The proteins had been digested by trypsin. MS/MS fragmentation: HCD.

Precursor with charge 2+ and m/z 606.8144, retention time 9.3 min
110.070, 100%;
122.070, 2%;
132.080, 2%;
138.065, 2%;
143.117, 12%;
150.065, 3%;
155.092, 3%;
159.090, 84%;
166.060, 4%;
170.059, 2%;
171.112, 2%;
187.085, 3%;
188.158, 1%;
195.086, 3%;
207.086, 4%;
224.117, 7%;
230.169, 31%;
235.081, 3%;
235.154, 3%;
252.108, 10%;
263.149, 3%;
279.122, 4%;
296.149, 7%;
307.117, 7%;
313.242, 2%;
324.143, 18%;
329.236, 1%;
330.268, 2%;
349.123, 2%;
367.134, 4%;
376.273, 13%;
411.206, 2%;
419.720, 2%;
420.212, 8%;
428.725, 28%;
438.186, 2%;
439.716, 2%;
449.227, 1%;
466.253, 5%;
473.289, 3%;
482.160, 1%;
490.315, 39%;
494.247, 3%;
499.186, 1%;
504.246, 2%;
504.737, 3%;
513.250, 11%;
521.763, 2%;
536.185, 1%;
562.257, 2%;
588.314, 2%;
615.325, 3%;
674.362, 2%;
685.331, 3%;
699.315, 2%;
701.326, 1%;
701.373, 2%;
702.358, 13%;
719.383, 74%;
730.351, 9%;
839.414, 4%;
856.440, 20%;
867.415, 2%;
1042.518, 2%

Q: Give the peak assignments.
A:
376.273,y1 +K[TMT6plex]
490.315,y2 +N
719.383,y4 +ND
856.440,y5 +H
428.725,y5²⁺
1042.518,y6 +W
521.763,y6²⁺
171.112,b2 +GI
494.247,b4 +WH
473.289,y2-NH3
588.314,y3-NH3
701.373,y4-H2O
702.358,y4-NH3
839.414,y5-NH3
419.720,y5-H2O²⁺
420.212,y5-NH3²⁺
513.250,y6-NH3²⁺
143.117,a2
466.253,a4
252.108,internal-HN
296.149,internal-WH-CO
324.143,internal-WH
367.134,internal-HND
438.186,internal-WHN
110.070,imm. H
159.090,imm. W
230.169,cleaved tag

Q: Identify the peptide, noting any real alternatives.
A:
1. GIWHNDNK[TMT6plex]: 0.95

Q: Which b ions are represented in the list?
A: b2 and b4.